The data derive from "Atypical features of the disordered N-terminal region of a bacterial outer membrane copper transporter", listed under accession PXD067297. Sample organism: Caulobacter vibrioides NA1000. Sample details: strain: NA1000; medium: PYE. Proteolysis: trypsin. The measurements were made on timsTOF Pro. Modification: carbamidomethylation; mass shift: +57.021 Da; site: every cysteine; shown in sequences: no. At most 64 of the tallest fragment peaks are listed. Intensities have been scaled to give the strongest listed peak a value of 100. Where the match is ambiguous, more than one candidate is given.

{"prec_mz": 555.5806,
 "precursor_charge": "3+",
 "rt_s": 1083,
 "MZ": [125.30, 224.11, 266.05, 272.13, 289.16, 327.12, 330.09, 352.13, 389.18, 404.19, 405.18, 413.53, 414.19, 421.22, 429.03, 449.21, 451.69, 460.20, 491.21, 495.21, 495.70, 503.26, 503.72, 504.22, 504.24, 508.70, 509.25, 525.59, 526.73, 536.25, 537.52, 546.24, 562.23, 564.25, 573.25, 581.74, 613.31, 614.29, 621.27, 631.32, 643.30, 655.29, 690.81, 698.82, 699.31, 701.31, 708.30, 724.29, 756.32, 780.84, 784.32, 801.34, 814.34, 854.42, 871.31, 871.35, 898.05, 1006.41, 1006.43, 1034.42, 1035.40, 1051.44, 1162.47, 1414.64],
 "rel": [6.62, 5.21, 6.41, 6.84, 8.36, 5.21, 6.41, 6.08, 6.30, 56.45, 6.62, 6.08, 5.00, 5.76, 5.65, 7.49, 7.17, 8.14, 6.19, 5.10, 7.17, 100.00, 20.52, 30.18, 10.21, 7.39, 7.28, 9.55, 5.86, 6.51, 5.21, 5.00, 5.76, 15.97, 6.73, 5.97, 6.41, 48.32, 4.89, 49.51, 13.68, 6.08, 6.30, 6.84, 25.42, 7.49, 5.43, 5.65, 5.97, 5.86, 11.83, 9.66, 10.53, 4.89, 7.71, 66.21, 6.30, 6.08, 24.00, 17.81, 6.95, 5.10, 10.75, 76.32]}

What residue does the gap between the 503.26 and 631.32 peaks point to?
The match is glutamine (Q): gap 128.06, residue mass 128.06.

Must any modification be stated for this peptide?
No.

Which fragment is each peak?
289.16 y2 +NR, 404.19 y3 +D, 503.26 y4 +V, 631.32 y5 +Q, 643.30 y10(2+), 1414.64 y11 +E, 536.25 b4, 699.31 b5 +Y, 814.34 b6 +D, 871.35 b7 +G, 1034.42 b8 +Y, 1162.47 b9 +Q, 581.74 b9(2+), 272.13 y2-NH3, 613.31 y5-H2O, 614.29 y5-NH3, 389.18 y6-NH3(2+), 698.82 y11-H2O(2+), 780.84 y12-NH3(2+), 508.70 b8-H2O(2+), 1006.43 a8, 449.21 internal YER, 564.25 internal ERYD

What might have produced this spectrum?
SYERYDGYQVDNR 99%

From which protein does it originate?
17 kDa surface antigen (CCNA_01386, A0A0H3C987), residues 160 to 172.

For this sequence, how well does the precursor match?
Expected m/z 555.5815; deviation -1.6 ppm.